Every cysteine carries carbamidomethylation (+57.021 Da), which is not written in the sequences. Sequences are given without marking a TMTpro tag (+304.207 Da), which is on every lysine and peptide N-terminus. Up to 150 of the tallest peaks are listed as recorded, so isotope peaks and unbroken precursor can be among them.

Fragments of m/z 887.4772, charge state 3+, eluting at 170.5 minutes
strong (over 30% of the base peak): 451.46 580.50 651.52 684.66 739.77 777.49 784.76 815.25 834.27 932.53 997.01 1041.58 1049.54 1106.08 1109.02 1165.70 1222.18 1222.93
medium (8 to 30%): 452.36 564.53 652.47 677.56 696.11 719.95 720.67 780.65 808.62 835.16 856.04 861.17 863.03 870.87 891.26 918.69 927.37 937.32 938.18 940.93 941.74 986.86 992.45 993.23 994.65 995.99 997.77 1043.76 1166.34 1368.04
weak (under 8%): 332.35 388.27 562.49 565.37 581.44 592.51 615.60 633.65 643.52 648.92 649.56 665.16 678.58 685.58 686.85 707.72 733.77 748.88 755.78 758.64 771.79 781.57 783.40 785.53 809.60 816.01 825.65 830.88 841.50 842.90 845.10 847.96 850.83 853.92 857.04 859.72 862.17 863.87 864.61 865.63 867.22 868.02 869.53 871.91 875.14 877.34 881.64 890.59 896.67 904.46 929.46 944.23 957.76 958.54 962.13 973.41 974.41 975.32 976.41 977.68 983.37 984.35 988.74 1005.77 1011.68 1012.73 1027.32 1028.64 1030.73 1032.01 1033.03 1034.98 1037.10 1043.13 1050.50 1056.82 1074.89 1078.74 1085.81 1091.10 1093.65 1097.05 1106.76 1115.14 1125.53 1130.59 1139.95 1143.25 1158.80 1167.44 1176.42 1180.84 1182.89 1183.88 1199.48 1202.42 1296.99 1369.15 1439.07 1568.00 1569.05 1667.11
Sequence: TLCNFAGDLAAEVITEAEK [confident]
Intensity explained: 30% | Cleavages seen: 11 of 18 | Protein's organism: Homo sapiens | Stretches of unproven order: T1-F5, G7-D8, L9-A10, I14-T15
Peak labels:
- 451.46: y1
- 452.36: y1 13C
- 580.50: y2
- 581.44: y2 13C
- 651.52: y3
- 652.47: y3 13C
- 684.66: b10^2+
- 719.95: b11^2+
- 739.77: y11^2+
- 780.65: y4
- 781.57: y4 13C
- 784.76: b12^2+
- 834.27: b13^2+
- 861.17: y14^2+
- 994.65: y6
- 1011.68: b6
- 1165.70: b8-H2O
- 1222.93: y8
- 1368.04: b10
- 1369.15: b10 13C
- 1568.00: b12

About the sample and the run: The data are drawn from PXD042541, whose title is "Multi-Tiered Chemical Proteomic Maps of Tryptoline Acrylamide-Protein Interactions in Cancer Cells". Organism of origin: Homo sapiens. The study maps protein targets of stereochemically defined, alkyne-tagged tryptoline acrylamide electrophiles (stereoprobes) in human cancer cells. It combines protein-directed and cysteine-directed activity-based protein profiling of compound-treated cells. Each run appears to combine several compound treatments in one multiplexed sample. Human cancer cells treated with alkynylated stereoprobes; labelled proteins enriched and analysed by multiplexed chemoproteomic LC-MS/MS on Orbitrap Fusion/Eclipse. Recorded for this sample: strain: Ramos; material: cells. enzyme=trypsin. The fragmentation method was CID. MS2 resolution: low (0.5 m/z tolerance).